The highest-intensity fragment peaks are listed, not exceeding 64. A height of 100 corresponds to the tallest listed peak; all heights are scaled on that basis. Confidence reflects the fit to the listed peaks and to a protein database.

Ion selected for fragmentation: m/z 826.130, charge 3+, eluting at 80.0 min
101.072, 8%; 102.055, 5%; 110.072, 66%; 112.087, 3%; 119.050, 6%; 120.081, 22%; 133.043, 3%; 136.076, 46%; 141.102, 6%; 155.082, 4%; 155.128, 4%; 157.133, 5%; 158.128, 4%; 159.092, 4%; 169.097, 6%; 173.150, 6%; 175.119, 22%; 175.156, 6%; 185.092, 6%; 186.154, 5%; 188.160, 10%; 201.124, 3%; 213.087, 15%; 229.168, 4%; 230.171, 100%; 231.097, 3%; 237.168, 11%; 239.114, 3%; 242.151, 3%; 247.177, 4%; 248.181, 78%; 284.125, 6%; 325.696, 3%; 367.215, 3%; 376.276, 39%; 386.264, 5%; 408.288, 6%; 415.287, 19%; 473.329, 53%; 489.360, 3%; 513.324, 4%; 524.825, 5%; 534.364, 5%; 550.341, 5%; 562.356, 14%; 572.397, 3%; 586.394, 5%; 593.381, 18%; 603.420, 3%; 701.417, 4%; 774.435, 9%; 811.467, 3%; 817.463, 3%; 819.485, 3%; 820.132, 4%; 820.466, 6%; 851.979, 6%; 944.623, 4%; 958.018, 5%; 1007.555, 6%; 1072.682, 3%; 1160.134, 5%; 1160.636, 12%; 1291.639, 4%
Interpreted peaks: y1 = 175.119; y3 = 603.420; y5²⁺ = 408.288; y8²⁺ = 593.381; y10²⁺ = 701.417; y13²⁺ = 851.979; y15²⁺ = 958.018; b2 = 415.287; b3 = 562.356; b5 = 774.435; b10 = 1291.639; y3-NH3 = 586.394; a3 = 534.364; precursor-H2O³⁺ = 820.132; precursor-NH3³⁺ = 820.466; internal-PDA = 284.125; Q immonium = 101.072; E immonium = 102.055; R-NH3 immonium = 112.087; F immonium = 120.081; whole tag = 230.171
Ranked matches:
  GK(+229.16)FPDATETDLQELVAK(+229.16)R, probability 0.99
Modified residues: a TMT 6/10/11-plex tag on K2 and a TMT 6/10/11-plex tag on K17; Cleavages seen: 8 of 17; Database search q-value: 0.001

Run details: The sample was prepared from Bos taurus. Recorded for this sample: material: serum. Peptides were produced with trypsin as the protease. The measurements were made on Q Exactive.